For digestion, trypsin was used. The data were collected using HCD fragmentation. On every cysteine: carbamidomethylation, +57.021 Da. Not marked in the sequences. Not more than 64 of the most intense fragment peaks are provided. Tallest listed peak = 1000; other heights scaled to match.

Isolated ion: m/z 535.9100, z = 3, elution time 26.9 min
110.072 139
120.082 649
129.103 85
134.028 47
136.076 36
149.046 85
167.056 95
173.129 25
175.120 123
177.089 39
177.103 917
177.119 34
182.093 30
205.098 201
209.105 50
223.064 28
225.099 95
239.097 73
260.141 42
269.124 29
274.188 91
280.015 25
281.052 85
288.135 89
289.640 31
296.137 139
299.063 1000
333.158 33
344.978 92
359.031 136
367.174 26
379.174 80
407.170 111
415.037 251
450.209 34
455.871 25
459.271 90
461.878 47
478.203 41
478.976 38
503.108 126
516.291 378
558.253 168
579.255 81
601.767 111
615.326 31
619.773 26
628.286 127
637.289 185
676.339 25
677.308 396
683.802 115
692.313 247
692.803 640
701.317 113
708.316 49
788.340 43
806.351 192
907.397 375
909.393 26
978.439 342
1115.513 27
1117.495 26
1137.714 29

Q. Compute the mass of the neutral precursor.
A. A neutral mass of 1604.708 Da follows from (m/z − 1.00728) × 3.

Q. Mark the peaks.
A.
110.072 imm H
120.082 imm F
175.120 y1
177.103 a2
205.098 b2
209.105 int. HA
225.099 int. SH
274.188 y2
296.137 int. ASH
333.158 b3
367.174 int. ASHA
558.253 y10++
601.767 y11++
628.286 b6
637.289 y12++
677.308 y6
692.313 y13-H2O++
692.803 y13-NH3++
701.317 y13++
788.340 y7-H2O
806.351 y7
907.397 y8
978.439 y9

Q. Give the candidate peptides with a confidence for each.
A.
* GFQASHATECGGQ[+0.9840]VR | 99%